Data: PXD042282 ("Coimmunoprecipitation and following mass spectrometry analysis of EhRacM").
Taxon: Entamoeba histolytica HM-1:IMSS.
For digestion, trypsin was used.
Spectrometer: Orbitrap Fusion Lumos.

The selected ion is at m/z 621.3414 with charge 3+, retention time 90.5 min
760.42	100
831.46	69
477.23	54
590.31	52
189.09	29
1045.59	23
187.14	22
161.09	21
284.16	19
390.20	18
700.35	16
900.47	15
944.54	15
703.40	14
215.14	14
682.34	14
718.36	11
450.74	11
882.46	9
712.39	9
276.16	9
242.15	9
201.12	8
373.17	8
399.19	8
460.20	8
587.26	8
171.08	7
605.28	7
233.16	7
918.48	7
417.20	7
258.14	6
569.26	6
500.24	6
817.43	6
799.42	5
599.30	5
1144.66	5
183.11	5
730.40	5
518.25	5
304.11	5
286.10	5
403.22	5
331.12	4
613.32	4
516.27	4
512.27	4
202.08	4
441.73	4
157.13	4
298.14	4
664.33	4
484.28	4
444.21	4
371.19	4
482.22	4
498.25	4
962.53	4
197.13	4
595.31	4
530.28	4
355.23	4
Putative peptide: STLTDSLVTLAGIISNEK (prob. 99%)
Formula: C80H140N20O30
Precursor mass error: -1.1 ppm
Share of listed intensity explained: 84%
Cleavages seen: 14 of 17
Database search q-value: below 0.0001
Measured neutral mass: 1861.002 Da
Order not fixed by the main ion series: S1-T2, L3-T4, E17-K18
Assignments: a2 = 161.09, b2-H2O = 171.08, int(SL-H2O) = 183.11, int(TL-CO) = 187.14, b2 = 189.09, int(TL-H2O) = 197.13, int(SL) = 201.12, int(SN) = 202.08, int(TL) = 215.14, int(LAG) = 242.15, y2-H2O = 258.14, y2 = 276.16, b3-H2O = 284.16, int(TDS-H2O) = 286.10, int(TDS) = 304.11, int(SNE) = 331.12, int(LAGI) = 355.23, y3-NH3 = 373.17, y3 = 390.20, b4 = 403.22, int(LTDS) = 417.20, int(ISNE) = 444.21, y4-NH3 = 460.20, y4 = 477.23, b5-H2O = 500.24, b5 = 518.25, b6-H2O = 587.26, y5 = 590.31, b6 = 605.28, b7-H2O = 700.35, y6 = 703.40, b7 = 718.36, y14²⁺ = 730.40, y7 = 760.42, b8-H2O = 799.42, b8 = 817.43, y8 = 831.46, b9-H2O = 900.47, b9 = 918.48, y9 = 944.54, y10 = 1045.59, y11 = 1144.66